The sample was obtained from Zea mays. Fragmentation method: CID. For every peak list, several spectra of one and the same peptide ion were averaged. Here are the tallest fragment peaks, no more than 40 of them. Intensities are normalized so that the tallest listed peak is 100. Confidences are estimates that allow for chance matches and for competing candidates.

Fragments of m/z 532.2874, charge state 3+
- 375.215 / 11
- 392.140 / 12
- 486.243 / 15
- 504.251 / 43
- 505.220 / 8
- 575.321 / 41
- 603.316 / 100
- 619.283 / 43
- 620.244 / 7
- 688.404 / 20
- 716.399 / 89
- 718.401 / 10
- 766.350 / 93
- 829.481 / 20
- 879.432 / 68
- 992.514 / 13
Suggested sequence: RPYSVILFDEVEK
Probability correct: 99%
Other contenders: n/a
Elemental formula: C74H115N17O22 | Explained intensity: 97% | Cleavages seen: 6 of 12
Assigned peaks: y(3) at 375.215, y(5) at 619.283, y(6) at 766.350, y(7) at 879.432, y(8) at 992.514, b(4) at 504.251, b(5) at 603.316, b(6) at 716.399, b(7) at 829.481, b(4)-H2O at 486.243, a(5) at 575.321, a(6) at 688.404, internal FDE at 392.140, internal LFDE at 505.220